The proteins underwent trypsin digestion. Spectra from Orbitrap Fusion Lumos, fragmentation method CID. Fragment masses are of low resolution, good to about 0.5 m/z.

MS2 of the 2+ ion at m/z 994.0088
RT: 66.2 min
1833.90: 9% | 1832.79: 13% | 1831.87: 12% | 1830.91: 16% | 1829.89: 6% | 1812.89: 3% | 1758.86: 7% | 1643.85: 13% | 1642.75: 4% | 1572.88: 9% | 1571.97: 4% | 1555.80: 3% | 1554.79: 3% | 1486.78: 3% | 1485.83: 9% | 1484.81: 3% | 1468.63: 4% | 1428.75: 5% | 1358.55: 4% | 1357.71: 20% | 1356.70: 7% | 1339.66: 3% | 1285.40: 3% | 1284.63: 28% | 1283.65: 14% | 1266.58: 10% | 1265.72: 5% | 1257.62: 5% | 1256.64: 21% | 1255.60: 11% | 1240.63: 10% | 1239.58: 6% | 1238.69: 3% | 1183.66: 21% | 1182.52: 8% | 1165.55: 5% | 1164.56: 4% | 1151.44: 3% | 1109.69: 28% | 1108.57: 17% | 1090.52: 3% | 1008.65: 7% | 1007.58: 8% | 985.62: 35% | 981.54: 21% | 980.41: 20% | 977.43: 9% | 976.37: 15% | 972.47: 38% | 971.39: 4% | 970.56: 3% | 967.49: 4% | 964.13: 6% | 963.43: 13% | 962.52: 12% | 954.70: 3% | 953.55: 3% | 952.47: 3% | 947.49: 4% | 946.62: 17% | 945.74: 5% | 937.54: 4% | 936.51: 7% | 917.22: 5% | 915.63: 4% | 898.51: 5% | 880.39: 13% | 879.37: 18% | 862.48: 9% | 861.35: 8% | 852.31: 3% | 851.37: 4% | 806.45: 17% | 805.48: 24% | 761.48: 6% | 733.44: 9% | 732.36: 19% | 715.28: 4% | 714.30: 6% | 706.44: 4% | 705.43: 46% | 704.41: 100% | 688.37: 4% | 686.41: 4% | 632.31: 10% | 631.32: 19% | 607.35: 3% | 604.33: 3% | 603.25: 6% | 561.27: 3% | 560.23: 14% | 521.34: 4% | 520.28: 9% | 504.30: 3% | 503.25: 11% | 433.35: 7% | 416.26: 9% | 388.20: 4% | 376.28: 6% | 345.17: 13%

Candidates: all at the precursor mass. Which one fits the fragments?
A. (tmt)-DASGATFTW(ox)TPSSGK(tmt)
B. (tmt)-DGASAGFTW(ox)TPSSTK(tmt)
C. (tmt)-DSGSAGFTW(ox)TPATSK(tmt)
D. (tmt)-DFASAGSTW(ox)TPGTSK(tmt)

A = (tmt)-DASGATFTW(ox)TPSSGK(tmt). Match counts for b and y ions: 25 for A, 10 for B, 11 for C and 4 for D.

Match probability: 90%
Fragment assignments: 704.41 is y5, 705.43 is y5 isotope, 805.48 is y6, 980.41 is b8, 732.36 is b6, 631.32 is b5, 879.37 is b7, 1108.57 is y8, 1283.65 is b10, 560.23 is b4, 345.17 is b1, 962.52 is b8-H2O, 1255.60 is y9, 503.25 is b3, 632.31 is b5 isotope, 520.28 is y3, 416.26 is b2, 733.44 is b6 isotope, 861.35 is b7-H2O, 1182.52 is b9, 1007.58 is y7, 433.35 is y2, 1356.70 is y10, 376.28 is y1, 603.25 is a5, 1165.55 is b9-NH3, 1265.72 is b10-H2O, 1164.56 is b9-H2O, 388.20 is a2, 521.34 is y3 isotope, 686.41 is y5-H2O, 1642.75 is y14, 561.27 is b4 isotope, 607.35 is y4, 952.47 is a8, 1090.52 is y8-H2O, 1339.66 is y10-NH3, 1484.81 is y12, 1238.69 is y9-NH3